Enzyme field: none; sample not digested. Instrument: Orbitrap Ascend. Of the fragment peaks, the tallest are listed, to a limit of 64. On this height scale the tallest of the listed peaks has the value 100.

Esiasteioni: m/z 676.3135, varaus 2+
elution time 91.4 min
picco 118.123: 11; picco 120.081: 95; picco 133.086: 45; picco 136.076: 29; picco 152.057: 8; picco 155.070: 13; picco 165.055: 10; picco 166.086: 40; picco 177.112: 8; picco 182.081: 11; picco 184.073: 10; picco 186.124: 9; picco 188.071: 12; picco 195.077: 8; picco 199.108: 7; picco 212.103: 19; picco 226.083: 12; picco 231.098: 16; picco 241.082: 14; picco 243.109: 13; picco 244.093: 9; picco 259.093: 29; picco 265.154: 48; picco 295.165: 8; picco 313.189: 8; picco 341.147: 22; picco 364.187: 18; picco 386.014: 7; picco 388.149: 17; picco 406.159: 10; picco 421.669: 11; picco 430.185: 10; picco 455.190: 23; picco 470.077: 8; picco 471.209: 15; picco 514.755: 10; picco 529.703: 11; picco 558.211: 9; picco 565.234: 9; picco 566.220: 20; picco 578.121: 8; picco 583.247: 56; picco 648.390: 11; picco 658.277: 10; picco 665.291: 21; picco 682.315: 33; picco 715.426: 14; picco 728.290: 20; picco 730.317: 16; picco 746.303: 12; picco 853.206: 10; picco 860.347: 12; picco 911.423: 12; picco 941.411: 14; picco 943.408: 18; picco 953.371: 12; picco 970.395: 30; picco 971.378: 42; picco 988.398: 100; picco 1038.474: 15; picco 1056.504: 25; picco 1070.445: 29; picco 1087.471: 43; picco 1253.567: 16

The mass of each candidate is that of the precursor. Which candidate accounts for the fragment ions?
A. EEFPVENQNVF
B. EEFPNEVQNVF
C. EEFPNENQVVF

Answer: C (EEFPNENQVVF). Matched b and y ions stand at 5 for A, 6 for B and 8 for C.

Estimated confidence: 99%
Assignments: 120.081 F immonium, 166.086 y1, 212.103 internal PN, 226.083 internal NE-H2O, 231.098 a2, 241.082 b2-H2O, 243.109 internal NQ, 244.093 internal NE, 259.093 b2, 265.154 y2, 341.147 internal PNE, 388.149 b3-H2O, 406.159 b3, 455.190 internal PNEN, 583.247 internal PNENQ, 682.315 internal PNENQV, 728.290 b6-H2O, 746.303 b6, 860.347 b7, 970.395 b8-H2O, 971.378 b8-NH3, 988.398 b8, 1070.445 b9-NH3, 1087.471 b9